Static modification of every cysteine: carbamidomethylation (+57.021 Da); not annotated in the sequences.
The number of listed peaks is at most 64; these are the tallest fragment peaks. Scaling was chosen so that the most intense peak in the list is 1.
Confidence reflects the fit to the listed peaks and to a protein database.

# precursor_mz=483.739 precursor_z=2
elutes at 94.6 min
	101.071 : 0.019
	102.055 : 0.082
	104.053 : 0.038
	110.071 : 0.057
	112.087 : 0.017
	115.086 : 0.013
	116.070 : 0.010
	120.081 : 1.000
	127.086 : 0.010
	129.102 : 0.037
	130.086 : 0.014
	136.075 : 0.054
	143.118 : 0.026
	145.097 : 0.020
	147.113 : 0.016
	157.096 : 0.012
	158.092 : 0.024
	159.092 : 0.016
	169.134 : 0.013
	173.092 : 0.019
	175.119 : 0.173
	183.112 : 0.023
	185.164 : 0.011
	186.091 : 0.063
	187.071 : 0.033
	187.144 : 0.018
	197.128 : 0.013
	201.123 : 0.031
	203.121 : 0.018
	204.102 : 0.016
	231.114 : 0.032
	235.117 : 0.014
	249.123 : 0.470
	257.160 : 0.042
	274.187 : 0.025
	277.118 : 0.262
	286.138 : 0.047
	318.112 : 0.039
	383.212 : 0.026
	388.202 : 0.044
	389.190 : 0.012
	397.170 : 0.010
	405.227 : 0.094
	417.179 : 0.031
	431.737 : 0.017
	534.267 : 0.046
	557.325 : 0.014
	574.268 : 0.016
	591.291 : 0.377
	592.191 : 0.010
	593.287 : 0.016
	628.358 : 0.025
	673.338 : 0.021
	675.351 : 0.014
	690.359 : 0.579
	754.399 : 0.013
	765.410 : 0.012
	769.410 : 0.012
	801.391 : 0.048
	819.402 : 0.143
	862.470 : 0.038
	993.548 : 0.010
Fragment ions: {"175.119": "y1 +R", "274.187": "y2 +V", "405.227": "y3 +M", "534.267": "y4 +E", "591.291": "y5 +G", "690.359": "y6 +V", "819.402": "y7 +E", "277.118": "b2 +FE", "158.092": "y1-NH3", "257.160": "y2-NH3", "388.202": "y3-NH3", "574.268": "y5-NH3", "673.338": "y6-NH3", "801.391": "y7-H2O", "249.123": "a2", "129.102": "internal VG-CO", "157.096": "internal VG", "187.071": "internal GE", "203.121": "internal MV-CO", "231.114": "internal MV", "286.138": "internal EVG", "318.112": "internal GEM", "417.179": "internal VGEM", "102.055": "imm E", "104.053": "imm M", "112.087": "imm R-NH3", "120.081": "imm F"}
ID: FEVGEMVR
Posterior probability: 99%
PTMs: none | Calculated monoisotopic mass: 965.4641 Da | Protein match: Transcription termination/antitermination protein NusG (nusG, Q1LI15) | Position in protein: 140-147 | Species: Cupriavidus metallidurans | Observed mass: 965.463 Da | Termini: one end was not made by the enzyme

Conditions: Derived from Cupriavidus metallidurans CH34. Recorded for this sample: medium: Tris-buffered mineral salt medium with sodium gluconate. The protease here was trypsin. Precursors were fragmented using HCD; instrument: Orbitrap Exploris 480.